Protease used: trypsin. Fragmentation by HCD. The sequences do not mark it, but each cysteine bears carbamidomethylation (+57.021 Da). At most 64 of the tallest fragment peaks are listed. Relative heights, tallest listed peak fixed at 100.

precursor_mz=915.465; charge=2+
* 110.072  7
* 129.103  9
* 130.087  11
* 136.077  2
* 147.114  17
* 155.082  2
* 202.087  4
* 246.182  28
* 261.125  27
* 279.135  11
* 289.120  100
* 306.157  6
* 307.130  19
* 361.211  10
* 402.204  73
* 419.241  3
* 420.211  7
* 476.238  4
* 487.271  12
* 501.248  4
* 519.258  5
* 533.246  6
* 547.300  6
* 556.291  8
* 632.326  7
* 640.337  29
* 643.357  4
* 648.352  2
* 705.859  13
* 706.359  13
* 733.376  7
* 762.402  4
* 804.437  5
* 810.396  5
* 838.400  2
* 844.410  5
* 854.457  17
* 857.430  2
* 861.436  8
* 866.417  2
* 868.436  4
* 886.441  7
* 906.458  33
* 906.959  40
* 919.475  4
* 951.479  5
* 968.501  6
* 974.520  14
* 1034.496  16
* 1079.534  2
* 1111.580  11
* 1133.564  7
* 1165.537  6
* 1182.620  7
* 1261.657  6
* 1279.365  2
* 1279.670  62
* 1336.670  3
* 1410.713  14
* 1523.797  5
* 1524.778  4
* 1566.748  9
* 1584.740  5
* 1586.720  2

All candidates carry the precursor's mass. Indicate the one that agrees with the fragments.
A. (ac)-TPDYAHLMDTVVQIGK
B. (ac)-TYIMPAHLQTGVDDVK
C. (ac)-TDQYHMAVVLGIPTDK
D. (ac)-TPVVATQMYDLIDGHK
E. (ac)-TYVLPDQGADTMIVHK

Option: B; peptide: (ac)-TYIMPAHLQTGVDDVK.

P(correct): 0.99
Peak identities: y1 +K = 147.114, y2 +V = 246.182, y3 +D = 361.211, y4 +D = 476.238, y6 +GV = 632.326, y7 +T = 733.376, y8 +Q = 861.436, y9 +L = 974.520, y10 +H = 1111.580, y10²⁺ = 556.291, y11 +A = 1182.620, y12 +P = 1279.670, y12²⁺ = 640.337, y13 +M = 1410.713, y13²⁺ = 705.859, y14 +I = 1523.797, y14²⁺ = 762.402, b2 +(ac)-TY = 307.130, b3 +I = 420.211, b14 = 1584.740, y1-H2O = 129.103, y1-NH3 = 130.087, y8-NH3 = 844.410, y12-H2O = 1261.657, b2-H2O = 289.120, b3-H2O = 402.204, b4-H2O = 533.246, b7-H2O = 838.400, b8-H2O = 951.479, b9-H2O = 1079.534, b12-H2O = 1336.670, a2 = 279.135, p-H2O²⁺ = 906.458, p-NH3²⁺ = 906.959, int(PAH) = 306.157, int(PAHL) = 419.241, int(PAHLQ) = 547.300, int(PAHLQT) = 648.352, immonium H = 110.072, immonium Y = 136.077, y13²⁺ M+1 = 706.359